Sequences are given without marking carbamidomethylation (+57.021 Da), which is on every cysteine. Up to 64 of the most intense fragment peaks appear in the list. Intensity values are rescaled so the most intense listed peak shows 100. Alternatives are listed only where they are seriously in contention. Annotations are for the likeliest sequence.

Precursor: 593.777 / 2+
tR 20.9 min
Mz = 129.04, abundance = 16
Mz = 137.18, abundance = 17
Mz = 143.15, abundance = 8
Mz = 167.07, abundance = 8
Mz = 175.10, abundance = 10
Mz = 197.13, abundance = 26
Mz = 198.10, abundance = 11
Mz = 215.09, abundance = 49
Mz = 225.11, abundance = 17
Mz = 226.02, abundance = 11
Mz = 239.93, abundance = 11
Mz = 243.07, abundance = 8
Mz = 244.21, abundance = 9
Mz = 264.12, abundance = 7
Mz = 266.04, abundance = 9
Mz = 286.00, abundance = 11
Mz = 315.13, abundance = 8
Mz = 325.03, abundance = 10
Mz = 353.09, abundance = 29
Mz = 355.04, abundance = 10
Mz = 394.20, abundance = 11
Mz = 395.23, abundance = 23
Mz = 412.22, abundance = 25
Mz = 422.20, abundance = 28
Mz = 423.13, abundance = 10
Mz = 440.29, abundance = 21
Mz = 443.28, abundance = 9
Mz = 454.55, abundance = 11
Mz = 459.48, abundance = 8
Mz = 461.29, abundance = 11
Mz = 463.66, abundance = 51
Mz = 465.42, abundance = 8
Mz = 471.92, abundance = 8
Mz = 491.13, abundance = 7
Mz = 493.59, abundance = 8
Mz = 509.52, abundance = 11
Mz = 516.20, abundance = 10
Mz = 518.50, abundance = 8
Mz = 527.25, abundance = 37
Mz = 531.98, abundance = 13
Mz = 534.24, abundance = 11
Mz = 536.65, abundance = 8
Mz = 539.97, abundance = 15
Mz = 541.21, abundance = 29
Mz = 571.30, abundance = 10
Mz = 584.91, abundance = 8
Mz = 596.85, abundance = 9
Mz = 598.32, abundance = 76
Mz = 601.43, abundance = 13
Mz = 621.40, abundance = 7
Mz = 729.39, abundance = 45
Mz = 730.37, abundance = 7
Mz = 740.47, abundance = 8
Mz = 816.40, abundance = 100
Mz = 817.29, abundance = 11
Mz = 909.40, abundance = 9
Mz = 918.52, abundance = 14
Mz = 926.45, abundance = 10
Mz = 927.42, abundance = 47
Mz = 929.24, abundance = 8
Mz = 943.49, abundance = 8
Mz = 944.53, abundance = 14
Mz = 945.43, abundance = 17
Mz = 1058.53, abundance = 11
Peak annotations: y1-H2O at 137.18, a2 at 215.09, b2-H2O at 225.11, b2 at 243.07, y3-H2O at 394.20, y3-NH3 at 395.23, y3 at 412.22, b4-H2O at 440.29, y4 at 527.25, b5-H2O at 571.30, p-H2O++ at 584.91, y5 at 598.32, y6 at 729.39, y6 M+1 at 730.37, y7 at 816.40, y7 M+1 at 817.29, y8-H2O at 926.45, y8-NH3 at 927.42, y8 at 944.53
First choice: ELQSMADQEK[+8.0142], probability 99%
Modified residues: a heavy SILAC label on K10
Formula: C41[13C]6H79N11[15N]2O20S
Monoisotopic mass: 1185.5427 Da
Share of listed intensity explained: 49%
Bond coverage: 6 of 9
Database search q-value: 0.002
Protein match: Pyrroline-5-carboxylate reductase 2 (PYCR2, Q96C36)

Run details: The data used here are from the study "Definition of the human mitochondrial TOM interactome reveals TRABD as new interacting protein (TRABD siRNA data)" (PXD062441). Species sampled: Homo sapiens. Conditions of this sample: strain: HEK293 Flp-In T-REx; material: whole cell lysate; medium: SILAC DMEM high glucose with 10% dialyzed FBS; time: 72 h after siRNA transfection; silac mix: TRABD siRNA versus non-targeting siRNA. The peptides result from digestion with trypsin. MS instrument: Orbitrap Ascend | fragmentation: HCD. Fragment m/z values are accurate only to about 0.5.